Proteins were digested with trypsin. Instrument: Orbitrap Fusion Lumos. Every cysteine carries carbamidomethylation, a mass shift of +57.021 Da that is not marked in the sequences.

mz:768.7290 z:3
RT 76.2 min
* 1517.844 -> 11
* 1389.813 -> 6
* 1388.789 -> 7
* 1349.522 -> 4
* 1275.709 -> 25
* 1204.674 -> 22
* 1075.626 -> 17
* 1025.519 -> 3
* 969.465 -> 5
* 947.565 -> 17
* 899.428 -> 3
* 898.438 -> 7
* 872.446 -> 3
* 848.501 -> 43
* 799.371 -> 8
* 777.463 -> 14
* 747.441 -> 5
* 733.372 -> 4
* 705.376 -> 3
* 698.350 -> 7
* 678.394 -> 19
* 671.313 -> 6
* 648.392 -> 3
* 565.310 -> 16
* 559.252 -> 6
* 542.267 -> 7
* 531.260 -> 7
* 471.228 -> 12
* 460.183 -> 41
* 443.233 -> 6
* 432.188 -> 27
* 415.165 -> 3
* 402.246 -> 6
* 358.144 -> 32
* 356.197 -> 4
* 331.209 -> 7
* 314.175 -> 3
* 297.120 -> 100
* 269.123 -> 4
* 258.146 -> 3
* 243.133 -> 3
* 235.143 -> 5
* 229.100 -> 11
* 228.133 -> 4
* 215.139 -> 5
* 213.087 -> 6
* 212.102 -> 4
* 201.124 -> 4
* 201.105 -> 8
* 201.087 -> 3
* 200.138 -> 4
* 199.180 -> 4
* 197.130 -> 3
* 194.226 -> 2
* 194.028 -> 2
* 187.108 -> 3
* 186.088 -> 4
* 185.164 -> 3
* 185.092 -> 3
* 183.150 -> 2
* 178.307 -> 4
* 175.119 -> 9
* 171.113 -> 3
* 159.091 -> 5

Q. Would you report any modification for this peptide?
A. Yes, this peptide has cyclisation to pyroglutamate on the N-terminus.

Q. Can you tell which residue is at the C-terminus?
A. Arginine, i.e. R.

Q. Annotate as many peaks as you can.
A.
  175.119 y(1)
  331.209 y(3)
  402.246 y(4)
  565.310 y(5)
  678.394 y(6)
  777.463 y(7)
  848.501 y(8)
  947.565 y(9)
  1075.626 y(10)
  1204.674 y(11)
  1275.709 y(12)
  1388.789 y(13)
  1517.844 y(14)
  297.120 b(3)
  460.183 b(4)
  559.252 b(5)
  269.123 a(3)
  432.188 a(4)
  531.260 a(5)
  171.113 VA internal
  186.088 GQ internal
  197.130 VP internal
  200.138 QV-CO internal
  201.087 AE internal
  201.105 PM-CO internal
  215.139 EI-CO internal
  228.133 QV internal
  229.100 PM internal
  243.133 EI internal
  358.144 PME internal
  471.228 PMEI internal
  542.267 PMEIA internal

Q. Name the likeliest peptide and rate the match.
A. (pyro)-QGQYVPMEIAEQVAVIYAGVR (0.99)

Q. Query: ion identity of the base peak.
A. That peak, m/z 297.120, is b(3): the first 3 residues (QGQ), charge 1+.